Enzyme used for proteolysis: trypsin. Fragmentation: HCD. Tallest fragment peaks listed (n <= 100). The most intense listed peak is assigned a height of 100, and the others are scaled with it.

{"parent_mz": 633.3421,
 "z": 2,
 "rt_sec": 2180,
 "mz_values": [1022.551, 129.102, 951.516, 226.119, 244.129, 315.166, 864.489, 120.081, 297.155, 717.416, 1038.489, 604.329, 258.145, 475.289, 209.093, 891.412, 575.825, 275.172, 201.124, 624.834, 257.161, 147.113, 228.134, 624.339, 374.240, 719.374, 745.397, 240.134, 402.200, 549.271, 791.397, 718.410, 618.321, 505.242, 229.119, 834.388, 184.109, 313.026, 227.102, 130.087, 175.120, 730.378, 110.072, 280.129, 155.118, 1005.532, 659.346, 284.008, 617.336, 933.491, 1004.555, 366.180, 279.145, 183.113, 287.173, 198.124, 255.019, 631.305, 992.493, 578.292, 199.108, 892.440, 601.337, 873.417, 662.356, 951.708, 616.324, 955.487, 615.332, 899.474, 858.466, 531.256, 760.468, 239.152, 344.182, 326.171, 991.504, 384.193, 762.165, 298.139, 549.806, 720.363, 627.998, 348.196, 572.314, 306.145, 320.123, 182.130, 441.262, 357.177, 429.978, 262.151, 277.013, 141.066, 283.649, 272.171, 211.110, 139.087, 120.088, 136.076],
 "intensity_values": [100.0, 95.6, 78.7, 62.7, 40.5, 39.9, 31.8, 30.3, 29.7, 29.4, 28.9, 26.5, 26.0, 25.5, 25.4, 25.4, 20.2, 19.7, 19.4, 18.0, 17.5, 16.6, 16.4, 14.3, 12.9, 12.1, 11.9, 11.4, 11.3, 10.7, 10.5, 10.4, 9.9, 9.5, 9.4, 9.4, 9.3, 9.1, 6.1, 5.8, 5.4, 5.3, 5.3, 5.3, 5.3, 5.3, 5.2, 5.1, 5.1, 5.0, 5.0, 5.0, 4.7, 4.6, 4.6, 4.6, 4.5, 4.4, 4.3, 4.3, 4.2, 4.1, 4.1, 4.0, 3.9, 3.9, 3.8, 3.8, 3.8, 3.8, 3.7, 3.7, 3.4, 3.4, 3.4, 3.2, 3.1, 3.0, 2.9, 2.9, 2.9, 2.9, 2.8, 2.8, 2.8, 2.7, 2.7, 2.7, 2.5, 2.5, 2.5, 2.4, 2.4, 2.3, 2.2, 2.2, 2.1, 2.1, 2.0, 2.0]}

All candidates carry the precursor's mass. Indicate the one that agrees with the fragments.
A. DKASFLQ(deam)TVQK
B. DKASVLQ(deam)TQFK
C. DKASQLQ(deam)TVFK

Best fit: A
Totals of matched b and y ions: 18 for A, 8 for B and 9 for C.

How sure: 99%
Peaks accounted for:
147.113	y1
275.172	y2
374.240	y3
475.289	y4
604.329	y5
717.416	y6
864.489	y7
951.516	y8
1022.551	y9
575.825	y10²⁺
244.129	b2
315.166	b3
402.200	b4
549.271	b5
662.356	b6
791.397	b7
892.440	b8
991.504	b9
129.102	y1-H2O
130.087	y1-NH3
257.161	y2-H2O
258.145	y2-NH3
933.491	y8-H2O
1004.555	y9-H2O
1005.532	y9-NH3
226.119	b2-H2O
227.102	b2-NH3
297.155	b3-H2O
298.139	b3-NH3
384.193	b4-H2O
531.256	b5-H2O
287.173	a3
624.339	parent-H2O²⁺
624.834	parent-NH3²⁺
183.113	TV-H2O internal
201.124	TV internal
228.134	VQ internal
306.145	ASF internal
326.171	LQ(deam)T-H2O internal
344.182	LQ(deam)T internal
120.081	imm. F